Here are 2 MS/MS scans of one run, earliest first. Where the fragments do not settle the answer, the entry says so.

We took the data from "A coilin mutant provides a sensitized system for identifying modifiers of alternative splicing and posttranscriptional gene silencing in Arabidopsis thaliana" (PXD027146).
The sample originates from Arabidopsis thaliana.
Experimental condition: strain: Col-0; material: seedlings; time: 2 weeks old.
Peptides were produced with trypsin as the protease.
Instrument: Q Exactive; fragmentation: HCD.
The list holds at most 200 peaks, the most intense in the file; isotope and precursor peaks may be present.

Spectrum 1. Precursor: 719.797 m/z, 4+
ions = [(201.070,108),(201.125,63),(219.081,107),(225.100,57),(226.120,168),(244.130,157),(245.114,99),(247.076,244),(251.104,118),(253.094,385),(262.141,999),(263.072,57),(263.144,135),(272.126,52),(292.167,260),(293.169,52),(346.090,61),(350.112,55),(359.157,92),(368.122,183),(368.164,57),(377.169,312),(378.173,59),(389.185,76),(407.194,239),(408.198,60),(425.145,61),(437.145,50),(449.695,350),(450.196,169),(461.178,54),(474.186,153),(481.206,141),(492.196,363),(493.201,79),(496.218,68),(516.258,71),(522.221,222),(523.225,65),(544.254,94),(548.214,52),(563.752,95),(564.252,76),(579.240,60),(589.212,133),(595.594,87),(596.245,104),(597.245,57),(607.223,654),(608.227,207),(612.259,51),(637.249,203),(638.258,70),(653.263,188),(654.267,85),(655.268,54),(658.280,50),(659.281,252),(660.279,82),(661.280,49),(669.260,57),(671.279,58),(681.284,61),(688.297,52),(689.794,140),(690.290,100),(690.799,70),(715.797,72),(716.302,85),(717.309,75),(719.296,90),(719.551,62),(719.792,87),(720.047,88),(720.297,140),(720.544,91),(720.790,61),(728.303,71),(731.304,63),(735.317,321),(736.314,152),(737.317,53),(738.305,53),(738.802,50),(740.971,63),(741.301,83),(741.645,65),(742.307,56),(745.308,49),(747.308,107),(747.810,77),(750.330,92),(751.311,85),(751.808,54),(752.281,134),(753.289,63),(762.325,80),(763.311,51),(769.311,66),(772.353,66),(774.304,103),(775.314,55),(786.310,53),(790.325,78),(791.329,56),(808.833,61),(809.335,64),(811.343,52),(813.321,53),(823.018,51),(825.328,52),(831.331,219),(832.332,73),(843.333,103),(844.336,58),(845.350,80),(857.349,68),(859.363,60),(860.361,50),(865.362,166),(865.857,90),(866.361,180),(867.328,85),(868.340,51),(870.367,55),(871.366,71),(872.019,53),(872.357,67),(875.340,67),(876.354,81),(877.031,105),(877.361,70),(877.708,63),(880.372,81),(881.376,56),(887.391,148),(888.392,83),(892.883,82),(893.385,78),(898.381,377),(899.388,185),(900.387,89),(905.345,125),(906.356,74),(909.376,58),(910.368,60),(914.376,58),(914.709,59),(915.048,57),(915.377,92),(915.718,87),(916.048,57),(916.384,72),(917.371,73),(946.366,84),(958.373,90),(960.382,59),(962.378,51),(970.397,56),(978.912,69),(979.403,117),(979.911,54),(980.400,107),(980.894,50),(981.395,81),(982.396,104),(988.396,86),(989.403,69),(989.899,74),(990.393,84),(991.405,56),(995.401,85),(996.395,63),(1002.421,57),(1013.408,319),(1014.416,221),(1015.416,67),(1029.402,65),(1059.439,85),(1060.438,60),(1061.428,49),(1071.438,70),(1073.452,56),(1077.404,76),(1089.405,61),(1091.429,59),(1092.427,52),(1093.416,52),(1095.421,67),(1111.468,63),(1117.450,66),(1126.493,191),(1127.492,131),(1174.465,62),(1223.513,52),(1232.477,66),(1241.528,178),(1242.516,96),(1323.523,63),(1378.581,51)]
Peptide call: M[Oxidation]DSSTSSISSSSSEDIC[Carbamidomethyl]SIFPDC[Carbamidomethyl]GFR as its M+1 isotope
Estimated confidence: possible
Precursor neutral mass: 2875.159 Da (M+1 peak)
Fragment ions: 263.072 = b2, 449.695 = y7++, 450.196 = y7++ isotope, 474.186 = b5-CH4SO, 522.221 = y4-NH3, 523.225 = y4-NH3 isotope, 637.249 = y5-NH3, 638.258 = y5-NH3 isotope, 719.551 = prec++++, 735.317 = y12-NH3++, 751.311 = y6, 825.328 = b8, 880.372 = y7-H2O, 881.376 = y7-H2O isotope, 898.381 = y7, 899.388 = y7 isotope, 900.387 = y7 2nd isotope, 982.396 = y17++, 1073.452 = y19-H2O++, 1117.450 = y20-NH3++, 1241.528 = y10-NH3

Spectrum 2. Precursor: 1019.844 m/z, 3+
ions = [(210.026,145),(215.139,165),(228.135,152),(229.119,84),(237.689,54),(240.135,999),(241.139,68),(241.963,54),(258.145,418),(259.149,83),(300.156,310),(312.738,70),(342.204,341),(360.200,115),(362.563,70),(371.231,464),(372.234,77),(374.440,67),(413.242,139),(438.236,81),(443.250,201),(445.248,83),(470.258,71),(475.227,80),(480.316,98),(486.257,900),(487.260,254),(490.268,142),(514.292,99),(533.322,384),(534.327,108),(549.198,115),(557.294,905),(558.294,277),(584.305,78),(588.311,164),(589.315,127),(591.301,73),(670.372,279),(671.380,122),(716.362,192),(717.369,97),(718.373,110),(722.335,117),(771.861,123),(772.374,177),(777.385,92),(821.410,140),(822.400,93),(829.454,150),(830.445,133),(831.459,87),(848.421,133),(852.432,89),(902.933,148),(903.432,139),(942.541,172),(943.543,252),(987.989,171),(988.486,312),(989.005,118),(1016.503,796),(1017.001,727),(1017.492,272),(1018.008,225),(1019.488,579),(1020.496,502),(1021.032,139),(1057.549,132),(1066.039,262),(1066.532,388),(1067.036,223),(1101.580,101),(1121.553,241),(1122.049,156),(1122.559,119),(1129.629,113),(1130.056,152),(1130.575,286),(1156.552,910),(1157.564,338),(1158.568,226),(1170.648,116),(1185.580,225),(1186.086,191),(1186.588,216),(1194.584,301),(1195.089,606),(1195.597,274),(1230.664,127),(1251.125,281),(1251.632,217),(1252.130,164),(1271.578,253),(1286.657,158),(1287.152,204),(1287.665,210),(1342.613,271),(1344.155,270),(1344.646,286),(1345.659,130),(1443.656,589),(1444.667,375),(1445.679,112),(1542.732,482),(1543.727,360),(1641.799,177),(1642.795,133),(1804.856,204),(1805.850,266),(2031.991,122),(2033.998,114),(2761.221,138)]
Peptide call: [Carbamyl]-TILDAIEQVGGIYVVTADHGNAEDMVKR
Estimated confidence: probable
Theoretical neutral mass: 3056.5237 Da
Explained intensity: 72%
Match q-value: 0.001
Precursor neutral mass: 3056.510 Da
Residues whose order the peaks leave open: T1-I2, G11-I12, H19-N21, E23-D24, M25-R28
Fragment ions: 228.135 = int. QV, 229.119 = int. LD, 240.135 = b2-H2O, 241.139 = b2-H2O isotope, 258.145 = b2, 259.149 = b2 isotope, 300.156 = int. LDA, 342.204 = int. ILD, 371.231 = b3, 372.234 = b3 isotope, 413.242 = int. ILDA, 470.258 = int. IEQV, 486.257 = b4, 487.260 = b4 isotope, 533.322 = y4, 534.327 = y4 isotope, 557.294 = b5, 558.294 = b5 isotope, 670.372 = b6, 671.380 = b6 isotope, 722.335 = y13++, 771.861 = y14++, 777.385 = y6, 821.410 = y15++, 848.421 = y7, 902.933 = y16++, 903.432 = y16++ isotope, 987.989 = y18++, 988.486 = y18++ isotope, 1016.503 = y19++, 1017.001 = y19++ isotope, 1066.039 = y20++, 1066.532 = b10-NH3, 1121.553 = y21-NH3++, 1122.049 = y21-NH3++ isotope, 1122.559 = y21-NH3++ 2nd isotope, 1130.056 = y21++, 1156.552 = y10, 1157.564 = y10 isotope, 1158.568 = y10 2nd isotope, 1185.580 = y22-H2O++, 1186.086 = y22-H2O++ isotope, 1186.588 = y22-H2O++ 2nd isotope, 1194.584 = y22++, 1195.089 = y22++ isotope, 1195.597 = y22++ 2nd isotope, 1251.125 = y23++, 1251.632 = y23++ isotope, 1252.130 = y23++ 2nd isotope, 1271.578 = y11, 1286.657 = y24++, 1287.152 = y24++ isotope, 1342.613 = y12, 1344.155 = y25++, 1344.646 = y25++ isotope, 1443.656 = y13, 1444.667 = y13 isotope, 1445.679 = y13 2nd isotope, 1542.732 = y14, 1543.727 = y14 isotope, 1641.799 = y15, 1642.795 = y15 isotope, 1804.856 = y16, 1805.850 = y16 isotope, 2031.991 = y19